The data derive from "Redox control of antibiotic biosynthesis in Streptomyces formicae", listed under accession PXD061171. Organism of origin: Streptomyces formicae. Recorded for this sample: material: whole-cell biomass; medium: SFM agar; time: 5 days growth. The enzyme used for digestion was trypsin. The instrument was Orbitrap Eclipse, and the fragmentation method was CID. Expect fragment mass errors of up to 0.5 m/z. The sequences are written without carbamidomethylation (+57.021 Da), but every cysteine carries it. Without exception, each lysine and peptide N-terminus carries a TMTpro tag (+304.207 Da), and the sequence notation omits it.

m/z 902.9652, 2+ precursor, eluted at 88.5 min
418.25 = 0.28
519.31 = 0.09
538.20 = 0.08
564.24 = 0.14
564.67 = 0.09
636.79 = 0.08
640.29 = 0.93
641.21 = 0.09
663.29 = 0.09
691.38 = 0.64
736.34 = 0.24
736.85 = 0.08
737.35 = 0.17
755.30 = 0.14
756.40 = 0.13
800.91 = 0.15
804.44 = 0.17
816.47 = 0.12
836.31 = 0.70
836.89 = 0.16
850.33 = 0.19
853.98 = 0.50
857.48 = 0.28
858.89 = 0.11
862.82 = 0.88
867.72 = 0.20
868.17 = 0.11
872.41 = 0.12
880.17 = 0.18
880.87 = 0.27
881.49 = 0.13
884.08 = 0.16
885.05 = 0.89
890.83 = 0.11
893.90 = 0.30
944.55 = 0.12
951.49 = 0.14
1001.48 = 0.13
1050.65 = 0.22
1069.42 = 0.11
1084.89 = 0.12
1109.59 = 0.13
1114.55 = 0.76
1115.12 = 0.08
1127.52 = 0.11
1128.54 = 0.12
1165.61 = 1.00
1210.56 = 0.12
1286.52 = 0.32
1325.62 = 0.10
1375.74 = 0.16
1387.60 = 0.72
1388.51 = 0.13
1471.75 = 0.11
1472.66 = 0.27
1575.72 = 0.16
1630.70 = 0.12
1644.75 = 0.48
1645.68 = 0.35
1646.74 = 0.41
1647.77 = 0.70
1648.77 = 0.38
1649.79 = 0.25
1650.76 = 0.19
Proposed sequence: LTGDLFVDCTGFR
Confidence in the match: very strong, 99%
Mass error: +0.5 ppm; Organism: Streptomyces formicae
Peak assignments: {"b(1)": 418.25, "b(2)": 519.31, "y(5)": 640.29, "y(5)+i": 641.21, "a(4)": 663.29, "b(4)": 691.38, "y(6)": 755.30, "b(5)": 804.44, "precursor-H2O^2": 893.90, "b(6)": 951.49, "y(8)": 1001.48, "b(7)": 1050.65, "y(9)": 1114.55, "b(8)": 1165.61, "y(11)": 1286.52, "b(9)": 1325.62, "y(12)": 1387.60, "y(12)+i": 1388.51, "b(12)": 1630.70}